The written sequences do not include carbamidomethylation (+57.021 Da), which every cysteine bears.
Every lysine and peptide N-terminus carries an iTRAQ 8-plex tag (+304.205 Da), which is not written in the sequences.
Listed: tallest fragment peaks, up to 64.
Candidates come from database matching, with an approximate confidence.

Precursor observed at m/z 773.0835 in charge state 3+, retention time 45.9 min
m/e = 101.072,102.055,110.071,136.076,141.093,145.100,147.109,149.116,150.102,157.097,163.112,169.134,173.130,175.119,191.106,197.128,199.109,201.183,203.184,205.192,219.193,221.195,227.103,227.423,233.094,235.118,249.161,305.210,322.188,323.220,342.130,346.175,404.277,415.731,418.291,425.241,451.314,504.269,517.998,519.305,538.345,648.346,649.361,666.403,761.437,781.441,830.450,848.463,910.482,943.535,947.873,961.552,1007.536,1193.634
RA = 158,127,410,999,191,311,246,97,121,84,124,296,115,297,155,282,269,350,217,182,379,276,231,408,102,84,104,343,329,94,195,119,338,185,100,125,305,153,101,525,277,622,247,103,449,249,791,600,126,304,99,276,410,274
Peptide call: VN(+0.98)ELSLYSVPEDQSK
Posterior probability: 99%
Other candidates: none close
Modified residues: deamidation on N2 | Precursor error: -1.0 ppm | Intensity explained: 61% | Bond coverage: 13 of 14 | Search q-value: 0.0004 | Species: Capra hircus | Observed mass: 2316.229 Da | Residues the ladder does not order: S8-V9
Identified fragments: 451.314 (y1), 538.345 (y2), 666.403 (y3), 781.441 (y4), 910.482 (y5), 1007.536 (y6), 504.269 (y6^2+), 1193.634 (y8), 404.277 (b1), 519.305 (b2), 648.346 (b3), 761.437 (b4), 848.463 (b5), 961.552 (b6), 830.450 (b5-H2O), 943.535 (b6-H2O), 169.134 (internal VP-CO), 197.128 (internal VP), 199.109 (internal PE-CO), 227.103 (internal PE), 342.130 (internal PED), 101.072 (Q immonium), 102.055 (E immonium), 136.076 (Y immonium), 305.210 (whole tag)

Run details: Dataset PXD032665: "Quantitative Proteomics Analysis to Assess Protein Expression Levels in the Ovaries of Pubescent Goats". Taxon: Capra hircus. Sample conditions: strain: Anhui white goat; material: ovary; itraq mix: prepubertal and pubertal ovaries. Proteins were proteolysed with trypsin. Data were collected on Q Exactive HF.